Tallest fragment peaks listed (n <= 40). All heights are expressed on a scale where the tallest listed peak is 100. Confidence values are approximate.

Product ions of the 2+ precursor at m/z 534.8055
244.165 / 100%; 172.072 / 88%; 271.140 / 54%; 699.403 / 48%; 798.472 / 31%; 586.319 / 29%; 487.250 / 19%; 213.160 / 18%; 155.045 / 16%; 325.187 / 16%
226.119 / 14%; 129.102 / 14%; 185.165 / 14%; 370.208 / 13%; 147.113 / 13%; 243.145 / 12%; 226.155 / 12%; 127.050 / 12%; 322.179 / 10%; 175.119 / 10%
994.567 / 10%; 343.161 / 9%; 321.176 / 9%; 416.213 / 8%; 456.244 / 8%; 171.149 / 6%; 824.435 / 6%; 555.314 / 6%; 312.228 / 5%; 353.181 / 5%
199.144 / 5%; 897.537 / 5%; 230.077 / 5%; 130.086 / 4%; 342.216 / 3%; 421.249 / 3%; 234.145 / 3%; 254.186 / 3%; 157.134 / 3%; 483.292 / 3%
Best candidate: GNVVIVAGDPK
Estimated confidence: confident, 99%
Modified residues: none; Calculated mass: 1067.5975 Da; Precursor mass error: -1.0 ppm; Matched intensity: 82%; Bond coverage: 8 of 10
Fragment assignments:
244.165 / 100% "y2"; 172.072 / 88% "b2"; 271.140 / 54% "b3"; 699.403 / 48% "y7"; 798.472 / 31% "y8"; 586.319 / 29% "y6"; 487.250 / 19% "y5"; 213.160 / 18% "internal VI"; 155.045 / 16% "b2-NH3"; 325.187 / 16% "?"
226.119 / 14% "?"; 129.102 / 14% "y1-H2O"; 185.165 / 14% "internal VI-CO"; 370.208 / 13% "b4"; 147.113 / 13% "y1"; 243.145 / 12% "a3"; 226.155 / 12% "y2-H2O"; 127.050 / 12% "?"; 322.179 / 10% "?"; 175.119 / 10% "?"
994.567 / 10% "?"; 343.161 / 9% "internal VAGD"; 321.176 / 9% "?"; 416.213 / 8% "y4"; 456.244 / 8% "?"; 171.149 / 6% "internal VV-CO"; 824.435 / 6% "?"; 555.314 / 6% "?"; 312.228 / 5% "internal VVI"; 353.181 / 5% "b4-NH3"
199.144 / 5% "internal VV"; 897.537 / 5% "y9"; 230.077 / 5% "?"; 130.086 / 4% "y1-NH3"; 342.216 / 3% "a4"; 421.249 / 3% "?"; 234.145 / 3% "?"; 254.186 / 3% "?"; 157.134 / 3% "?"; 483.292 / 3% "b5"

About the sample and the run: The sample: organism: Metallosphaera javensis; material: whole cells; treatment: none (host monoculture). The peptides result from digestion with trypsin. The instrument in this experiment was Orbitrap Exploris 480; ions were fragmented by HCD.